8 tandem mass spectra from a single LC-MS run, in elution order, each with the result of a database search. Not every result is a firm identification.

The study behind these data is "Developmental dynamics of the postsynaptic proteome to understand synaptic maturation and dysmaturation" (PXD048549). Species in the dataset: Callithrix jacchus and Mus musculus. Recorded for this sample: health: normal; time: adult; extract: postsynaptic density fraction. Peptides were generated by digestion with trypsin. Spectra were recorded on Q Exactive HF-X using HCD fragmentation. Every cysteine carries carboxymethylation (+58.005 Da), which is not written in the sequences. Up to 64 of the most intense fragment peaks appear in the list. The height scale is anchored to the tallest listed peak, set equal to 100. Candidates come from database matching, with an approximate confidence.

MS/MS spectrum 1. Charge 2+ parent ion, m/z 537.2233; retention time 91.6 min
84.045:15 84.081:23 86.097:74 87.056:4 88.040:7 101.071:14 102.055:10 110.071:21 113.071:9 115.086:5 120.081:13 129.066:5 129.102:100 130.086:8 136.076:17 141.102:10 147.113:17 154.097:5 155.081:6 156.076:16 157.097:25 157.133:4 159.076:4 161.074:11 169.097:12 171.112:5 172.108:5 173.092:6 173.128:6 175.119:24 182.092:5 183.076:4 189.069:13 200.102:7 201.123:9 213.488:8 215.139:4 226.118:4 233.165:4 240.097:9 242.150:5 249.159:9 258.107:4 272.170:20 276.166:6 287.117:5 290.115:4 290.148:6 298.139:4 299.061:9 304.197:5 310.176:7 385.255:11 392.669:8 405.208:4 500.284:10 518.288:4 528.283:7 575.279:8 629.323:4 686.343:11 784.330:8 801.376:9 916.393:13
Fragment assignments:
  156.076 y1 +H
  287.117 y2 +M
  784.330 y7
  392.669 y7²⁺
  189.069 b2 +GM
  290.115 b3 +T
  161.074 a2
  84.045 immonium E-H2O
  102.055 immonium E
  110.071 immonium H
Suggested sequence: GMTPAEAEMH
Confidence in the match: about even, 45%
Not ruled out: none in contention

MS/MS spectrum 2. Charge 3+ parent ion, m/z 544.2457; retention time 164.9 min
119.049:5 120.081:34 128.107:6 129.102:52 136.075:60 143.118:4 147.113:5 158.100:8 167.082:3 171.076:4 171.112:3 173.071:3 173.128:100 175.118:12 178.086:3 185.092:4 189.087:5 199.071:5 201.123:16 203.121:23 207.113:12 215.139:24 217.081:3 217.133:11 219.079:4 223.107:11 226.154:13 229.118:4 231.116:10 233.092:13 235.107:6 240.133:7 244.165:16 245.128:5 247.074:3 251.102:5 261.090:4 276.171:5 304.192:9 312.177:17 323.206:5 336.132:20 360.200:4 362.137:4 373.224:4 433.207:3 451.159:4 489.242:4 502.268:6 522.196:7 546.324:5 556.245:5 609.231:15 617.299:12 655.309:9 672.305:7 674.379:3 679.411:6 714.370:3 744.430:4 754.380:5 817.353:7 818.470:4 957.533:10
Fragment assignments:
  175.118 y1 +R
  312.177 y2 +H
  556.245 y4 +ED
  655.309 y5 +V
  754.380 y6 +V
  231.116 b2 +MV
  433.207 y7-NH3²⁺
  203.121 a2
Suggested sequence: MVEMEEQVVEDHR
Confidence in the match: more likely than not, 80%
Not ruled out: none in contention

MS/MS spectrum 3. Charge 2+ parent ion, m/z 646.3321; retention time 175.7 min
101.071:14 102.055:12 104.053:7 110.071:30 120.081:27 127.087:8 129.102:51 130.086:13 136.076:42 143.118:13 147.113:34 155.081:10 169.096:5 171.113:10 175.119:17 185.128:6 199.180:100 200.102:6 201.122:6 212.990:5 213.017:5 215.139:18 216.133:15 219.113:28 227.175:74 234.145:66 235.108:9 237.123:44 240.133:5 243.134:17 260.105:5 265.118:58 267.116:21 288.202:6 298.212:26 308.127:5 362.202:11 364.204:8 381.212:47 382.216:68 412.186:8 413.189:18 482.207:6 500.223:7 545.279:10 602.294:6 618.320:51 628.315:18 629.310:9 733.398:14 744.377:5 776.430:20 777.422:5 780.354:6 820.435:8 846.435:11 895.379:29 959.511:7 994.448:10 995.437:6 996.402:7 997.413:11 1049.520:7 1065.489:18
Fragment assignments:
  147.113 y1 +K
  362.202 y3 +TN
  780.354 y7
  895.379 y8 +N[+0.9840]
  994.448 y9 +V
  1065.489 y10 +A
  227.175 b2 +IL
  298.212 b3 +A
  129.102 y1-H2O
  130.086 y1-NH3
  199.180 a2
Suggested sequence: ILAVN[+0.9840]GCSITNK
Confidence in the match: almost certain, 99%
Not ruled out: none in contention
PTMs: deamidation on N5; Formula: C54H94N14O20S; Theoretical neutral mass: 1290.6490 Da; Bonds covered: 6 of 11; Order not fixed by the main ion series: G6-I9, T10-N11

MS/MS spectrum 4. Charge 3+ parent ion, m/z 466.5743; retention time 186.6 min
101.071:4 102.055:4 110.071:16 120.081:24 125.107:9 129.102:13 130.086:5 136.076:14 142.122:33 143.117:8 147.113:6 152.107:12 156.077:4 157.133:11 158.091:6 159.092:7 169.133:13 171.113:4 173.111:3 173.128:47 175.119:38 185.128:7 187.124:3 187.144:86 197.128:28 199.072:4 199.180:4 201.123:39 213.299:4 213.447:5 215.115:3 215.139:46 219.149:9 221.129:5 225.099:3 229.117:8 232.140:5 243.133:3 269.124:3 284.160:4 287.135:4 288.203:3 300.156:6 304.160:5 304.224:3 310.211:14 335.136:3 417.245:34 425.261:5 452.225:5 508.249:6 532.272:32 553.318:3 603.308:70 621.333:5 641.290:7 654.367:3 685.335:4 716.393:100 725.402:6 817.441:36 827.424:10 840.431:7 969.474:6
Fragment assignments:
  175.119 y1 +R
  288.203 y2 +L
  425.261 y3 +H
  553.318 y4 +Q
  654.367 y5 +T
  725.402 y6 +A
  840.431 y7 +D
  969.474 y8 +E
  201.123 b2 +SI
  158.091 y1-NH3
  173.128 a2
  101.071 immonium Q
  102.055 immonium E
  110.071 immonium H
Suggested sequence: SIDIEDATQHLR
Confidence in the match: almost certain, 99%
Not ruled out: none in contention
PTMs: none; Formula: C58H96N18O22; Theoretical neutral mass: 1396.6947 Da; Bonds covered: 9 of 11; Order not fixed by the main ion series: S1-I2, D3-I4

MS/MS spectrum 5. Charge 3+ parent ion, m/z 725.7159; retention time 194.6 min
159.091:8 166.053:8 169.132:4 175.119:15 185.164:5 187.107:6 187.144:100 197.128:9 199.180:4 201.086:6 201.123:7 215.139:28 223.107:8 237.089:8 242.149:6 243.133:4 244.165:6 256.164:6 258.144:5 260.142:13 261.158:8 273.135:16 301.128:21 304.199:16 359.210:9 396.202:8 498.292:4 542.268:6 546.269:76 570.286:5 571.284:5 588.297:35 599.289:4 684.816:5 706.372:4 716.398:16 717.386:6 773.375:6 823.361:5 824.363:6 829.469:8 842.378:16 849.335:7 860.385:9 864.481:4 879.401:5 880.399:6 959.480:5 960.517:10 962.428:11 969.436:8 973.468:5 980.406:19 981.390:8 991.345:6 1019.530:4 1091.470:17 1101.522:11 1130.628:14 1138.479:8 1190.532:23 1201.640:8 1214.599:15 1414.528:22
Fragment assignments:
  588.297 y5
  716.398 y6 +K
  829.469 y7 +L
  960.517 y8 +M
  1130.628 y10 +GL
  1201.640 y11 +A
  301.128 b2 +HY
  542.268 b4 +LQ
  599.289 b5 +G
  860.385 b8 +SSS
  973.468 b9 +I
  1101.522 b11 +AG
  1214.599 b12 +L
  258.144 y2-H2O
  570.286 y5-H2O
  396.202 b3-H2O
  842.378 b8-H2O
  273.135 a2
  242.149 IAG internal
  571.284 y5-H2O M+1
Suggested sequence: HYLQGSSSIAGLMLKPTNEK picked at isotope +1
Confidence in the match: almost certain, 99%
Not ruled out: none in contention
PTMs: none; Formula: C95H156N26O30S; Theoretical neutral mass: 2173.1201 Da; Bonds covered: 11 of 19; Order not fixed by the main ion series: H1-Y2, L3-Q4, P16-K20

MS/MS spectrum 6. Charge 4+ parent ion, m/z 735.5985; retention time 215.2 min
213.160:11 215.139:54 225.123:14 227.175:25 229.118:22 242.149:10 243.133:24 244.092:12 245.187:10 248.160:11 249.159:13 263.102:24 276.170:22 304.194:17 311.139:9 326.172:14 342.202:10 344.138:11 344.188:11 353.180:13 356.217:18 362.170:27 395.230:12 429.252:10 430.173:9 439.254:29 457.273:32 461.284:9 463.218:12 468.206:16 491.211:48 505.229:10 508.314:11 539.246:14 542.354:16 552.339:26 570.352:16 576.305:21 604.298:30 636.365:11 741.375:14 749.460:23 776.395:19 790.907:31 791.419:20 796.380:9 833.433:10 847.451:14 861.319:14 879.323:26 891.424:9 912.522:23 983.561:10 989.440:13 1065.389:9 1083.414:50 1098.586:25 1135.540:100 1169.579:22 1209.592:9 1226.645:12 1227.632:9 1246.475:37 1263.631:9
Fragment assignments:
  461.284 y3 +WKK
  776.395 y6 +GEE
  891.424 y7 +D
  1135.540 y9 +PF
  1263.631 y10 +K
  741.375 y12²⁺ +AF
  790.907 y13²⁺ +V
  847.451 y14²⁺ +I
  430.173 b3 +EYH
  879.323 b7
  1083.414 b9 +FG
  1246.475 b10 +Y
  861.319 b7-H2O
  1065.389 b9-H2O
Suggested sequence: EYHYGNN[+0.9840]FGYIVAFKPFDGEEWKK
Confidence in the match: about even, 50%
Not ruled out: EYHYGN[+0.9840]NFGYIVAFKPFDGEEWKK [less likely, 35%]

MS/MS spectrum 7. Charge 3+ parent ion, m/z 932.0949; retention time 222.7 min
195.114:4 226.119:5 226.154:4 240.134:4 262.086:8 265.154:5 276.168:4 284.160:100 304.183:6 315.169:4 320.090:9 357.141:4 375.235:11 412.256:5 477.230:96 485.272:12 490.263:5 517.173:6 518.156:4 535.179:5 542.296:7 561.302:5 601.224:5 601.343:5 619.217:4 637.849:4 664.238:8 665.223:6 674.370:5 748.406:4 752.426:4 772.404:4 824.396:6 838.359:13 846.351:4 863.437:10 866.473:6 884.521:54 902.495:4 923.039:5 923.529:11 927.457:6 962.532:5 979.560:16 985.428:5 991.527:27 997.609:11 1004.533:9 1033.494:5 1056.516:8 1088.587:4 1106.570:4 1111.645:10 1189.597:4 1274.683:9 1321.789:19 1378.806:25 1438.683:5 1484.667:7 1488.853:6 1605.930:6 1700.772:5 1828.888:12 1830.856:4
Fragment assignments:
  284.160 y3 +PPA
  412.256 y4 +K
  1274.683 y11
  637.849 y11²⁺
  1056.516 y18²⁺
  320.090 b3 +GDM[+15.9949]
  535.179 b5 +NT
  824.396 y14-H2O²⁺
  517.173 b5-H2O
  518.156 b5-NH3
  664.238 b6-H2O
  665.223 b6-NH3
  490.263 VFDK internal
  748.406 PKFEVF internal
Suggested sequence: GDM[+15.9949]NTFPTFTFEDPKFEVFDKPPA picked at isotope +1
Confidence in the match: highly likely, 90%
Not ruled out: none in contention
PTMs: oxidation on M3; Formula: C130H181N27O40S; Theoretical neutral mass: 2792.2680 Da; Bonds covered: 6 of 23; Order not fixed by the main ion series: G1-M3, N4-T5, P7-D13, P14-D20, P22-A24

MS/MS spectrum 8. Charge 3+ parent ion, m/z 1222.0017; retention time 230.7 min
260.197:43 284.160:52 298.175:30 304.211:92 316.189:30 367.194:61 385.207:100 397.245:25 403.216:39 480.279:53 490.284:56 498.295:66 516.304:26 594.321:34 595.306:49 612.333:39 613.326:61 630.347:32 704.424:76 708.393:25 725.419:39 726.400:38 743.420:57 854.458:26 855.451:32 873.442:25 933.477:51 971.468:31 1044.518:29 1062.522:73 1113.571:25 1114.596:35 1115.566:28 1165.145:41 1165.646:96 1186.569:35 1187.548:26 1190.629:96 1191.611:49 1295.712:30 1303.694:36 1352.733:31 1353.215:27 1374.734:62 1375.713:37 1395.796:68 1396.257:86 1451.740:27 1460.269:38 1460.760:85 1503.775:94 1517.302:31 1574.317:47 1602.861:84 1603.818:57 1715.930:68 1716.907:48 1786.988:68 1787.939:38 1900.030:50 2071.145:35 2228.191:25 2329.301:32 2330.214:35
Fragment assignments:
  260.197 y2 +IK
  490.284 y4 +TE
  704.424 y6 +TL
  933.477 y8 +ND
  1062.522 y9 +E
  1190.629 y10 +K
  1303.694 y11 +L
  1374.734 y12 +A
  1503.775 y13 +E
  1602.861 y14 +V
  1715.930 y15 +L
  1786.988 y16 +A
  1900.030 y17 +L
  2228.191 y21
  1114.596 y21²⁺
  2329.301 y22 +T
  1165.145 y22²⁺
  1352.733 y25²⁺ +N[+0.9840]FI
  1396.257 y26²⁺ +S
  1460.760 y27²⁺ +E
  1517.302 y28²⁺ +L
  1574.317 y29²⁺ +N
  316.189 b3 +TLT
  403.216 b4 +S
  516.304 b5 +L
  630.347 b6 +N
  743.420 b7 +L
  1044.518 y9-H2O
  1451.740 y27-H2O²⁺
  298.175 b3-H2O
  385.207 b4-H2O
  498.295 b5-H2O
  612.333 b6-H2O
  613.326 b6-NH3
  725.419 b7-H2O
  726.400 b7-NH3
  854.458 b8-H2O
  855.451 b8-NH3
  1165.646 y22²⁺ M+1
Suggested sequence: TLTSLNLESN[+0.9840]FITGTGILALVEALKENDTLTEIK picked at isotope +1
Confidence in the match: highly likely, 85%
Not ruled out: none in contention
PTMs: deamidation on N10; Formula: C162H272N38O57; Theoretical neutral mass: 3661.9554 Da; Bonds covered: 22 of 33; Order not fixed by the main ion series: T1-T3, N10-I12, G14-I17, N27-D28, T29-L30, T31-E32, I33-K34